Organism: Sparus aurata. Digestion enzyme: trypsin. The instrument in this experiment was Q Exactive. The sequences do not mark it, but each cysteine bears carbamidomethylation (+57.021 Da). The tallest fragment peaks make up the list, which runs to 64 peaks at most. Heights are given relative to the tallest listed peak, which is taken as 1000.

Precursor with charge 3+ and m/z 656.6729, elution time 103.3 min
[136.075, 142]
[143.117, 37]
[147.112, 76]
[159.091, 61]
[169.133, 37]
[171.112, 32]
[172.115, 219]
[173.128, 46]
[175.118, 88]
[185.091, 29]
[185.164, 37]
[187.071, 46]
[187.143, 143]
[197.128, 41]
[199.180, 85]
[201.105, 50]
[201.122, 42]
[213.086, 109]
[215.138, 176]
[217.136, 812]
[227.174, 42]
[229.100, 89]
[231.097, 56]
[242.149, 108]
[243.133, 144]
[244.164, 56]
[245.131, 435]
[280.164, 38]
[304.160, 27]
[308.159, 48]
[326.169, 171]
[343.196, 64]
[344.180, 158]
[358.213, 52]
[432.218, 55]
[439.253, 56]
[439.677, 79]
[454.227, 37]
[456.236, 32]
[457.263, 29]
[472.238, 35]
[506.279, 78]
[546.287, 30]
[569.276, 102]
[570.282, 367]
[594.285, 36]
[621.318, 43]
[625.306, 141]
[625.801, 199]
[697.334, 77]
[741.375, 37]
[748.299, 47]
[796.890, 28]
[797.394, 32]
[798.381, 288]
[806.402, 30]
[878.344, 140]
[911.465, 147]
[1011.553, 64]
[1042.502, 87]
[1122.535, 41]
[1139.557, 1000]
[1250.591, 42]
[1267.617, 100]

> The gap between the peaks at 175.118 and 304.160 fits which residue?
The separation is 129.042, consistent with glutamate (E) at residue mass 129.043.

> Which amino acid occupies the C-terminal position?
Residue: arginine (R).

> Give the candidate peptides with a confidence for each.
MLIETLQPMITQHQER
Conf.: confident

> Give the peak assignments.
175.118 y1
187.143 internal-TL-28
197.128 internal-TL-18
199.180 internal-LI-28
201.105 internal-PM-28
213.086 internal-ET-18
215.138 internal-TL
217.136 a2
227.174 internal-LI
229.100 internal-PM
231.097 internal-ET
242.149 internal-LQ
243.133 internal-IE
245.131 b2
304.160 y2
326.169 internal-IET-18
343.196 internal-TLQ
344.180 internal-IET
358.213 b3
432.218 y3
456.236 y7^2
457.263 internal-LIET
472.238 internal-ETLQ
569.276 y4
570.282 y9^2
625.306 y10-18^2
625.801 y10-17^2
697.334 y5
741.375 y12^2
796.890 y13-18^2
797.394 y13-18^2 isotope
798.381 y6
911.465 y7
1042.502 y8
1122.535 y9-17
1139.557 y9
1250.591 y10-17
1267.617 y10

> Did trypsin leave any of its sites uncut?
None.

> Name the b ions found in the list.
b2 and b3.